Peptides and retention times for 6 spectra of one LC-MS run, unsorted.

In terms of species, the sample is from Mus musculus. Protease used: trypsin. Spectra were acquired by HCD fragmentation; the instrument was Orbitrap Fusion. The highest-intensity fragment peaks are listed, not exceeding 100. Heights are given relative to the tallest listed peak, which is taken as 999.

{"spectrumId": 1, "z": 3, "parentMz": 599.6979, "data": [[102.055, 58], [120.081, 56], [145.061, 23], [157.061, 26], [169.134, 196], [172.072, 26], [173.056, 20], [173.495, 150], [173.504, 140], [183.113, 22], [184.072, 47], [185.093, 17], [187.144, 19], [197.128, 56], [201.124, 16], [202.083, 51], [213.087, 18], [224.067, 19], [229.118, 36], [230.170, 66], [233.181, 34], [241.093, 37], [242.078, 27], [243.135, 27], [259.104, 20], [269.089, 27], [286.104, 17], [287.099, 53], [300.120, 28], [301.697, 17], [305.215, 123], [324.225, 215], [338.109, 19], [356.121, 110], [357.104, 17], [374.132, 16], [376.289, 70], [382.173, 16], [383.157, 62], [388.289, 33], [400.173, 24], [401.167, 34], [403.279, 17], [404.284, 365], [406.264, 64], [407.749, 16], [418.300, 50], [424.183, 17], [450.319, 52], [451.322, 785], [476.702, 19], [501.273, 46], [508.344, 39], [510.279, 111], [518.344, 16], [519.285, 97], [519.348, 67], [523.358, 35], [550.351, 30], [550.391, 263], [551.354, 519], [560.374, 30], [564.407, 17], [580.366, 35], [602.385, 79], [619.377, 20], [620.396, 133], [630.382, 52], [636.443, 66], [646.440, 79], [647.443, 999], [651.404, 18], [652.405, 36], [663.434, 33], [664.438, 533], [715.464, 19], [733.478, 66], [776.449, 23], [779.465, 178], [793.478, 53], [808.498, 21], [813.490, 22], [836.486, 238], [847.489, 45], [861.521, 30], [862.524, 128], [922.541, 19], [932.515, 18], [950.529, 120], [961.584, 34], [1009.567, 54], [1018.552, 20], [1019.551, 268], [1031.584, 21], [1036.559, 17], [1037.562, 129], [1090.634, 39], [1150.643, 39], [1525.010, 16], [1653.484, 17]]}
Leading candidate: [TMTpro]-VFLN[Deamidated]GNSLPVK[TMTpro]
How sure: 0.99
Other contenders: none in contention
Peak labels: imm. F (120.081) | N[Deamidated]G-CO internal (145.061) | PV-CO internal (169.134) | GN internal (172.072) | N[Deamidated]G internal (173.056) | SL-H2O internal (183.113) | NS-H2O internal (184.072) | PV internal (197.128) | SL internal (201.124) | NS internal (202.083) | LN[Deamidated] internal (229.118) | GNS-H2O internal (241.093) | GNS internal (259.104) | N[Deamidated]GN internal (287.099) | intact tag (305.215) | y3++ (324.225) | N[Deamidated]GNS internal (374.132) | a1 (376.289) | b1 (404.284) | y1 (451.322) | a2 (523.358) | y2 (550.391) | b2 (551.354) | a3 (636.443) | y3 (647.443) | b3 (664.438) | b4 (779.465) | b5 (836.486) | a6 (922.541) | b6-H2O (932.515) | b6 (950.529) | a7 (1009.567) | b7-H2O (1019.551) | b7 (1037.562) | b8 (1150.643)
tR = 232.7 min

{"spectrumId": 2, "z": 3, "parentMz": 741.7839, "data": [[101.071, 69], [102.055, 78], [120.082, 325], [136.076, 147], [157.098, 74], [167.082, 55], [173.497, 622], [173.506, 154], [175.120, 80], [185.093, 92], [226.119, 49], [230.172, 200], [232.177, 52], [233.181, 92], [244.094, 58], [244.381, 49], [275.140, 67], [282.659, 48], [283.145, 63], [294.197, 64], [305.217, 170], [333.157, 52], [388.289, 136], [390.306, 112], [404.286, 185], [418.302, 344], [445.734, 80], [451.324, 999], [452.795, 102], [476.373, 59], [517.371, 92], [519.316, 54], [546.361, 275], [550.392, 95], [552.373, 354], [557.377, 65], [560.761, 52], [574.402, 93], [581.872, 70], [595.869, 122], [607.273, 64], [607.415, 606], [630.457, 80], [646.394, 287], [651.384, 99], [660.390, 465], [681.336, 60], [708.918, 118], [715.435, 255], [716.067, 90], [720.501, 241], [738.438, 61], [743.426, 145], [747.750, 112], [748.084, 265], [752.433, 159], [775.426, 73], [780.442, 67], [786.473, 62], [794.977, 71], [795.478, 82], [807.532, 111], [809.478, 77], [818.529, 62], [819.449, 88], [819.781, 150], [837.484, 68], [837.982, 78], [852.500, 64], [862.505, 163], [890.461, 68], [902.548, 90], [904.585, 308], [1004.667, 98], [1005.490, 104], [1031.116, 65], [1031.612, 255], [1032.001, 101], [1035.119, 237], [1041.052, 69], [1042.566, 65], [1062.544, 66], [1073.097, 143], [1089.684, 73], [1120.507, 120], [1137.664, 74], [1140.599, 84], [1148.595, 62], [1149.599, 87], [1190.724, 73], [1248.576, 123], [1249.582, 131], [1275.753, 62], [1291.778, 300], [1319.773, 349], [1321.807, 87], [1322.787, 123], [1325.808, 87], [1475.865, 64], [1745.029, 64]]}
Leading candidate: [TMTpro]-IRPTFIGTEPSLGVK[TMTpro]
How sure: 0.99
Other contenders: none in contention
Peak labels: imm. E (102.055) | imm. F (120.082) | intact tag (305.217) | a1 (390.306) | b1 (418.302) | y1 (451.324) | y6++ (452.795) | y2 (550.392) | b2-NH3 (557.377) | b2 (574.402) | b8++ (595.869) | y3 (607.415) | b9-H2O++ (651.384) | b9++ (660.390) | b10++ (708.918) | y4 (720.501) | b11-H2O++ (743.426) | b11++ (752.433) | y5 (807.532) | b13++ (837.484) | b13++ iso1 (837.982) | b5-NH3 (902.548) | y6 (904.585) | b7 (1089.684) | b8 (1190.724) | a9 (1291.778) | b9 (1319.773)
tR = 189.6 min

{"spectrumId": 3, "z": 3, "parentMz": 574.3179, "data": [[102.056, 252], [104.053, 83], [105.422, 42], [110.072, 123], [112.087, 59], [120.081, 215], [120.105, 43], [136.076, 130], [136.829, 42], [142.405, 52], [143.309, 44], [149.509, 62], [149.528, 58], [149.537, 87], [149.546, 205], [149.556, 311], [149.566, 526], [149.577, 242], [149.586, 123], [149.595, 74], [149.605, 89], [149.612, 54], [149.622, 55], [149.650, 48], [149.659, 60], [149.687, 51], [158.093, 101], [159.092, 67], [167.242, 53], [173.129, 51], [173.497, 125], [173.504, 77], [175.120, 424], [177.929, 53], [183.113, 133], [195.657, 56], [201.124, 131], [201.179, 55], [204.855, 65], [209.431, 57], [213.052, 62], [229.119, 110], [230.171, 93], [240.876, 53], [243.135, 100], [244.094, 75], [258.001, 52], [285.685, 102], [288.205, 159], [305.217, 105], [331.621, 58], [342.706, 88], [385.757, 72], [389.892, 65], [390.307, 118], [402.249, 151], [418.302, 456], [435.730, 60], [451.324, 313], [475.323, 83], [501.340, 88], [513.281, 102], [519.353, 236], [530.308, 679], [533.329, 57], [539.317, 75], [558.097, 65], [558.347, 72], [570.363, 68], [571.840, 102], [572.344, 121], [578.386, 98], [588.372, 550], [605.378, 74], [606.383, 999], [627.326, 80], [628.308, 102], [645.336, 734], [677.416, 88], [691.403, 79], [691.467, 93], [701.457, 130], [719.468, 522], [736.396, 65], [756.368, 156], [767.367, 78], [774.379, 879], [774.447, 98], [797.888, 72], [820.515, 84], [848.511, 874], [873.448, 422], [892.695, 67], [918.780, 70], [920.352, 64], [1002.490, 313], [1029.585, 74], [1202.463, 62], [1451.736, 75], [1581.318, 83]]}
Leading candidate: [TMTpro]-ITSLEVEN[Deamidated]QNLR
How sure: 0.99
Other contenders: none in contention
Peak labels: imm. E (102.056) | imm. R-NH3 (112.087) | y1-NH3 (158.093) | SL-CO internal (173.129) | y1 (175.120) | SL-H2O internal (183.113) | SL internal (201.124) | EV internal (229.119) | LE internal (243.135) | N[Deamidated]Q internal (244.094) | y2 (288.205) | intact tag (305.217) | a1 (390.307) | y3 (402.249) | b1 (418.302) | b2-H2O (501.340) | y4-NH3 (513.281) | b2 (519.353) | y4 (530.308) | a3 (578.386) | b3-H2O (588.372) | b3 (606.383) | y5-NH3 (628.308) | y5 (645.336) | b4-H2O (701.457) | b4 (719.468) | y6-H2O (756.368) | y6 (774.379) | a5 (820.515) | b5 (848.511) | y7 (873.448) | y8 (1002.490)
tR = 153.4 min

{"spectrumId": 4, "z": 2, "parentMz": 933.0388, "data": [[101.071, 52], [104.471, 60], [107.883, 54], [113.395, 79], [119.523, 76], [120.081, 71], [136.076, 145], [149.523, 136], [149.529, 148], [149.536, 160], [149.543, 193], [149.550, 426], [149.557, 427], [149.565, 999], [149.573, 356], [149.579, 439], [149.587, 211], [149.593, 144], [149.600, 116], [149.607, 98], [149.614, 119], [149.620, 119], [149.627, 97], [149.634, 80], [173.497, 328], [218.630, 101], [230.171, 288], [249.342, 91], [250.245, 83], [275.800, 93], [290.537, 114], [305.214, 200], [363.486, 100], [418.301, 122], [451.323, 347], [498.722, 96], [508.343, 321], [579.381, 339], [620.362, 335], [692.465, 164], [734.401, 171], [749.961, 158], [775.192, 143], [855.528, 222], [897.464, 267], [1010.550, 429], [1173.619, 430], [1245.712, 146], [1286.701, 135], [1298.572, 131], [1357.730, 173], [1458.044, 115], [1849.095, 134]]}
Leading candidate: [TMTpro]-SLDGGYLYIAGK[TMTpro]
How sure: 0.98
Other contenders: none in contention
Peak labels: imm. Y (136.076) | intact tag (305.214) | y1 (451.323) | y2 (508.343) | y3 (579.381) | b3 (620.362) | y4 (692.465) | b5 (734.401) | y5 (855.528) | b6 (897.464) | b7 (1010.550) | b8 (1173.619) | y9 (1245.712) | b9 (1286.701) | b10 (1357.730)
tR = 215.0 min

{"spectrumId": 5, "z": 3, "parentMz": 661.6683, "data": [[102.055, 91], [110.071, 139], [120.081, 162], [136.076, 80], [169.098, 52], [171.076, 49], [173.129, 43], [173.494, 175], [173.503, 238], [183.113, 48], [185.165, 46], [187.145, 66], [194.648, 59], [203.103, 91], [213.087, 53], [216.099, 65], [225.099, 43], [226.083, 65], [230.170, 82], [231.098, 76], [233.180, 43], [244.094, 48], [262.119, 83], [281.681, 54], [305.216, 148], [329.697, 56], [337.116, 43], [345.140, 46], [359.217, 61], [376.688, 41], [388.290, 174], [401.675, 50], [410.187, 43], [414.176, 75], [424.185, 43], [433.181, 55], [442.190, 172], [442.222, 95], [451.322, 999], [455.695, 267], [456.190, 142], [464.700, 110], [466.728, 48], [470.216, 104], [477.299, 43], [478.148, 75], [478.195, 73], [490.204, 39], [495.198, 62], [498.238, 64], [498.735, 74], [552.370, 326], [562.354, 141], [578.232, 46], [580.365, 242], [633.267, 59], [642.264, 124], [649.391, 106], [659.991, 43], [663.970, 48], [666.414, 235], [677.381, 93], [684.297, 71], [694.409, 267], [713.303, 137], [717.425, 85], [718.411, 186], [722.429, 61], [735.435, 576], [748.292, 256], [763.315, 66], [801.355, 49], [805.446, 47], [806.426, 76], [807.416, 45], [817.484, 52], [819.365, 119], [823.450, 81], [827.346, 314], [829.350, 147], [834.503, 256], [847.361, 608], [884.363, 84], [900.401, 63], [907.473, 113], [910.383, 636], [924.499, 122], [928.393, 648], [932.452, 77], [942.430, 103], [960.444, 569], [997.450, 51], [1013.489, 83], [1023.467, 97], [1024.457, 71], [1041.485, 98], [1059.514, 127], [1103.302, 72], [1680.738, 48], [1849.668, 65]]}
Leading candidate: YGSSHTDVIVTENEK[TMTpro]
How sure: 0.99
Other contenders: none in contention
Peak labels: imm. E (102.055) | imm. H (110.071) | imm. Y (136.076) | y2-H2O++ (281.681) | intact tag (305.216) | TEN internal (345.140) | b8++ (424.185) | y1 (451.322) | y2-H2O (562.354) | y2 (580.365) | b6 (633.267) | y3-NH3 (677.381) | y3 (694.409) | b7 (748.292) | y4-H2O (805.446) | y4-NH3 (806.426) | a8 (819.365) | y4 (823.450) | b8-H2O (829.350) | b8 (847.361) | y5-NH3 (907.473) | y5 (924.499) | a9 (932.452) | b9-H2O (942.430) | b9 (960.444) | b10 (1059.514)
tR = 63.1 min

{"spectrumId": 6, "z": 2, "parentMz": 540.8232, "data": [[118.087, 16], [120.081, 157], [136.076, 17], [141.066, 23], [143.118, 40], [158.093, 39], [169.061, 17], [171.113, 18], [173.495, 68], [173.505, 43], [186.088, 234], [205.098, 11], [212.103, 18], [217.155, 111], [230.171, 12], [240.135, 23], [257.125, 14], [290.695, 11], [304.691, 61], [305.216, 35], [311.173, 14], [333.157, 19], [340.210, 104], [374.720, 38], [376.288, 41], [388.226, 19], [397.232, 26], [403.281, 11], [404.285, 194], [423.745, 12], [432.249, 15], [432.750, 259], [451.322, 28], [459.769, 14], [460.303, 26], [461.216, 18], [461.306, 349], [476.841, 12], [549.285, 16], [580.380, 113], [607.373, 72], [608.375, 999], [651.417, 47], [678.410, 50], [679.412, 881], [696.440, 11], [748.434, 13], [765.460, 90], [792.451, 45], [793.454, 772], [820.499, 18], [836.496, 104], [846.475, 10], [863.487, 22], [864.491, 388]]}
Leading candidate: [TMTpro]-VGFANAVV
How sure: 0.99
Other contenders: none in contention
Peak labels: y1 (118.087) | imm. F (120.081) | AV-CO internal (143.118) | AN-CO internal (158.093) | AV internal (171.113) | AN internal (186.088) | GF internal (205.098) | y2 (217.155) | ANA internal (257.125) | intact tag (305.216) | FAN internal (333.157) | a1 (376.288) | b1 (404.285) | b2 (461.306) | a3 (580.380) | b3 (608.375) | a4 (651.417) | b4 (679.412) | a5 (765.460) | b5 (793.454) | a6 (836.496) | b6-H2O (846.475) | b6 (864.491)
tR = 208.4 min